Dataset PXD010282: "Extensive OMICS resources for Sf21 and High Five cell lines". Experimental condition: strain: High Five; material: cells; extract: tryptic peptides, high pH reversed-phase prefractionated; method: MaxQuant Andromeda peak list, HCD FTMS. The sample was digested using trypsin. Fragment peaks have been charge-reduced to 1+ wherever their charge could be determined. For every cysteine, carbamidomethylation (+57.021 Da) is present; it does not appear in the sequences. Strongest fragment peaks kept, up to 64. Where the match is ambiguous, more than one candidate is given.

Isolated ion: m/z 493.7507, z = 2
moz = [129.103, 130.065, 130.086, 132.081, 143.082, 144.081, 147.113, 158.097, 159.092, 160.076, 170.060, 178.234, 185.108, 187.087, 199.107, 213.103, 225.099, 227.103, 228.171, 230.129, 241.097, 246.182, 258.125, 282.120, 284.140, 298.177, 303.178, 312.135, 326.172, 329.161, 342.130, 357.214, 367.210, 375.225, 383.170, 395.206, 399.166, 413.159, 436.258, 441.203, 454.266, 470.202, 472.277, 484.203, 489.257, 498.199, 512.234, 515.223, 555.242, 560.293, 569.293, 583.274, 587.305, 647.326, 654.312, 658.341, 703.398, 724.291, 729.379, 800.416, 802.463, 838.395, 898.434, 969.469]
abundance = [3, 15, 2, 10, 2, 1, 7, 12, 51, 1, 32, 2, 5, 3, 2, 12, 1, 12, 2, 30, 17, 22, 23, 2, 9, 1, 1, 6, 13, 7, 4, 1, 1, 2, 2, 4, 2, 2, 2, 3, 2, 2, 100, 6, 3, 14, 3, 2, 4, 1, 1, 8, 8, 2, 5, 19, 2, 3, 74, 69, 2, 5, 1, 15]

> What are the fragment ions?
147.11 = y1, 246.18 = y2, 375.23 = y3, 472.28 = y4, 587.31 = y5, 658.34 = y6, 729.38 = y7, 800.42 = y8, 258.13 = b2, 329.16 = b3, 515.22 = b5, 129.10 = y1-H2O, 130.09 = y1-NH3, 228.17 = y2-H2O, 357.21 = y3-H2O, 454.27 = y4-H2O, 569.29 = y5-H2O, 230.13 = a2, 143.08 = internal-AA, 199.11 = internal-PE-CO, 227.10 = internal-PE, 326.17 = internal-PEV, 342.13 = internal-DPE, 159.09 = Imm-W

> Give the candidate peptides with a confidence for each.
WAAADPEVK (prob. 0.99)

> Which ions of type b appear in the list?
b2, b3 and b5.

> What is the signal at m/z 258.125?
At m/z 258.125: b2, corresponding to the first 2 residues (WA), charge 1+.